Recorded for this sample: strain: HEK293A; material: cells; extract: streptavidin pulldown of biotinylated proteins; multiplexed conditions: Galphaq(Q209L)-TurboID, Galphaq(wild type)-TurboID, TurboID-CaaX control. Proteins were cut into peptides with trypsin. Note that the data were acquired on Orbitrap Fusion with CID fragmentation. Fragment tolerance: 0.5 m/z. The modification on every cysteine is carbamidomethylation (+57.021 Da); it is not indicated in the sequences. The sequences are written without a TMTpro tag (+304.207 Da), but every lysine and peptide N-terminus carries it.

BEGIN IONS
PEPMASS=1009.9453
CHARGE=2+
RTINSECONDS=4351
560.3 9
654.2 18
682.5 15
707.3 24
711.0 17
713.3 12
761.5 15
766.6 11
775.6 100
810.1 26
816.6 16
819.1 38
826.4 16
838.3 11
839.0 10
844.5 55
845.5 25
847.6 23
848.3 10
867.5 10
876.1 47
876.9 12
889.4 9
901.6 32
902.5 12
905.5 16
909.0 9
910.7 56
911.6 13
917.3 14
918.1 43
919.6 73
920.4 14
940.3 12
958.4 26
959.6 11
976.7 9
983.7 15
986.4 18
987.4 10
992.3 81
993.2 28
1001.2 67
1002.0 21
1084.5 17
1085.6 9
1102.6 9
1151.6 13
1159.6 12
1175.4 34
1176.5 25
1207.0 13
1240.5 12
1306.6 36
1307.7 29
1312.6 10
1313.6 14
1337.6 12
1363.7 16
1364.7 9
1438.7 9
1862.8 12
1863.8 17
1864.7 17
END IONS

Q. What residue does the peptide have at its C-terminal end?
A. It is tyrosine (Y).

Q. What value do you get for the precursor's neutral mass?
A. 2017.876 Da, found by subtracting 1.00728 from the m/z and multiplying the difference by 2.

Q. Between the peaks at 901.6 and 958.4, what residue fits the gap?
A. The gap comes to 56.8. The residue that fits is glycine (G), residue mass 57.0.

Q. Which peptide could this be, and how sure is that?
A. GGSGGSHGGGSGFGGESGGSY
Est. probability: 0.99

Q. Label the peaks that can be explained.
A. {"b16^2": 775.6, "b20^2": 919.6, "precursor-H2O^2": 1001.2, "b7": 844.5, "b19^2": 876.1, "b17^2": 819.1, "b13": 1306.6, "y14": 1175.4, "b8": 901.6, "b13+i": 1307.7, "b9": 958.4, "b7+i": 845.5, "y14+i": 1176.5, "b6": 707.3, "b18^2": 847.6, "y11-H2O": 986.4, "b11-H2O": 1084.5, "b15^2": 711.0, "b7-H2O": 826.4, "b14": 1363.7, "b14^2": 682.5, "y10": 917.3, "b12": 1159.6, "b8+i": 902.5, "y8": 713.3, "b9+i": 959.6, "y11-H2O+i": 987.4, "y15": 1312.6, "b14+i": 1364.7, "b11-H2O+i": 1085.6, "b11": 1102.6}